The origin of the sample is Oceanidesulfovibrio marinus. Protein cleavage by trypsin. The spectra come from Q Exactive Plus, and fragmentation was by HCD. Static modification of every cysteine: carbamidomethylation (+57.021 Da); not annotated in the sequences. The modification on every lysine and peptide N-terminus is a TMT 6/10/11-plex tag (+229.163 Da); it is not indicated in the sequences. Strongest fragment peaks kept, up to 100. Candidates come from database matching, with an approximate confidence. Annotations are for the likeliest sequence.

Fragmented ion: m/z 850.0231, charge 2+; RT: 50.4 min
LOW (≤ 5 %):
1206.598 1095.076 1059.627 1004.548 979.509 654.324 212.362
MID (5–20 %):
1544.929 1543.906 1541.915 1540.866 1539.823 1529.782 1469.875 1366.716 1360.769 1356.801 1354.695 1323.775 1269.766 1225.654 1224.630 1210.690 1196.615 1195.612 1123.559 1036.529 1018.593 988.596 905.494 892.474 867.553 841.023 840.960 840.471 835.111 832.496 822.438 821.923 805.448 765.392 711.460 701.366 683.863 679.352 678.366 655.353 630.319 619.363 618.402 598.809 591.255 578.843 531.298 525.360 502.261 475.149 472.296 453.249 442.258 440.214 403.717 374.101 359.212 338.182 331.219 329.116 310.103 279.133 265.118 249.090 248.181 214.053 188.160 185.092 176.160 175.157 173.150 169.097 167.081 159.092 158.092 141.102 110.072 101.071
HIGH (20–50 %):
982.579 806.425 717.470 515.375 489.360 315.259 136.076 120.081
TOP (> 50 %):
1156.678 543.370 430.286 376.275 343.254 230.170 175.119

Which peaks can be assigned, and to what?
376.28,y1 +K
489.36,y2 +I
618.40,y3 +E
717.47,y4 +V
832.50,y5 +D
988.60,y7 +GV
1059.63,y8 +A
1156.68,y9 +P
578.84,y9++
1269.77,y10 +L
1356.80,y11 +S
343.25,b1 +L
430.29,b2 +S
543.37,b3 +L
711.46,b5 +PA
867.55,b7 +GV
982.58,b8 +D
1210.69,b10 +VE
1323.78,b11 +I
525.36,b3-H2O
315.26,a1
515.38,a3
841.02,precursor-H2O++
141.10,int PA-CO
169.10,int PA
440.21,int PAGVD
230.17,cleaved tag

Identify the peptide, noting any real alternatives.
LSLPAGVDVEIK (almost certain)

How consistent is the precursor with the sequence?
The calculated m/z equals 850.0239; accordingly, the error equals -1.0 ppm.